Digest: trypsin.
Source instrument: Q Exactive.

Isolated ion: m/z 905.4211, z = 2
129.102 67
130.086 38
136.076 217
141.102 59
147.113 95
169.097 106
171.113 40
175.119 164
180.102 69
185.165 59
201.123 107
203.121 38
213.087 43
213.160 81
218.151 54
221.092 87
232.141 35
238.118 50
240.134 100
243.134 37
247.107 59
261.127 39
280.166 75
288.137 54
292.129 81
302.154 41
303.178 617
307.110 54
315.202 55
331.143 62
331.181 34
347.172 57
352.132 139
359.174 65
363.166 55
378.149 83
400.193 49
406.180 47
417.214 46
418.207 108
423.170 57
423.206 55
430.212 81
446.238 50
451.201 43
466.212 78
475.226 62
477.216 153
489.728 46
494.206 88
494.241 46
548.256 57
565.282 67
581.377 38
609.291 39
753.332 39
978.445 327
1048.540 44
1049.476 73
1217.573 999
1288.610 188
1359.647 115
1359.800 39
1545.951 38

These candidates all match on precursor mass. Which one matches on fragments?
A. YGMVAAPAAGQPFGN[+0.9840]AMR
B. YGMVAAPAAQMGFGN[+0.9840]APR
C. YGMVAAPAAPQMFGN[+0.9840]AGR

C, which is YGMVAAPAAPQMFGN[+0.9840]AGR.

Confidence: very strong, 99%
Ions assigned:
* 175.12 = y1
* 232.14 = y2
* 303.18 = y3
* 418.21 = y4
* 475.23 = y5
* 753.33 = y7
* 978.45 = y9
* 489.73 = y9 2+
* 1049.48 = y10
* 1217.57 = y12
* 609.29 = y12 2+
* 1288.61 = y13
* 1359.65 = y14
* 221.09 = b2
* 352.13 = b3
* 451.20 = b4
* 400.19 = y4-H2O
* 423.21 = a4
* 141.10 = int AP-CO
* 169.10 = int AP
* 171.11 = int VA
* 240.13 = int AAP
* 288.14 = int GMV
* 302.15 = int MVA
* 359.17 = int GMVA
* 136.08 = immonium Y